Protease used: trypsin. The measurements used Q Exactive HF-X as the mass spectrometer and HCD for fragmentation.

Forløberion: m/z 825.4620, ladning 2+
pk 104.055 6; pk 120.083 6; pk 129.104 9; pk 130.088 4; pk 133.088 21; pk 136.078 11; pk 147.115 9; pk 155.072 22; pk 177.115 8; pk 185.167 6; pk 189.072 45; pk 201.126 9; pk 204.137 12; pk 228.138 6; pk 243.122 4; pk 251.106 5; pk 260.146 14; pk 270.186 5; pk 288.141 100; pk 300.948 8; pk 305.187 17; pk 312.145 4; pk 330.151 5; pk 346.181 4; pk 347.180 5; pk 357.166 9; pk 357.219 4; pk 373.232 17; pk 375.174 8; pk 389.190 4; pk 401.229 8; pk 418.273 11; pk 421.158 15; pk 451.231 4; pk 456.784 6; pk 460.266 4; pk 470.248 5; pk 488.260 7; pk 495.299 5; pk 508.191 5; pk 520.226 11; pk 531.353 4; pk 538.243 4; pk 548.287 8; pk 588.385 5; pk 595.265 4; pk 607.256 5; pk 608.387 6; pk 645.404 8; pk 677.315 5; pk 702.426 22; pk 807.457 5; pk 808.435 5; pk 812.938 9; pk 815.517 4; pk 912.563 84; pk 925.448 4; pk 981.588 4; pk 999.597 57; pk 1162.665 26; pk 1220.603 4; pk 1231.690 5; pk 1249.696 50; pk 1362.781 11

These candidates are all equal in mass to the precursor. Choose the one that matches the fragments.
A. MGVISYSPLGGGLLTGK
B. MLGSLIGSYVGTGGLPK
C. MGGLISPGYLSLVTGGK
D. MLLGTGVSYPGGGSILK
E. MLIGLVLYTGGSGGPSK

Best fit: A

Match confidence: 99%
Peaks accounted for: immonium M (104.055), y1-H2O (129.104), y1-NH3 (130.088), immonium Y (136.078), y1 (147.115), b2 (189.072), int. IS (201.126), y2 (204.137), int. LGG (228.138), int. SY (251.106), a3 (260.146), int. GVI (270.186), b3 (288.141), y3 (305.187), int. GVIS (357.219), a4 (373.232), b4 (401.229), y4 (418.273), y10 2+ (456.784), a5 (460.266), b5-H2O (470.248), b5 (488.260), int. PLGGGL (495.299), y5 (531.353), y6 (588.385), y7 (645.404), y8 (702.426), y9 (815.517), y10 (912.563), y11-H2O (981.588), y11 (999.597), y12 (1162.665), y13-H2O (1231.690), y13 (1249.696), y14 (1362.781)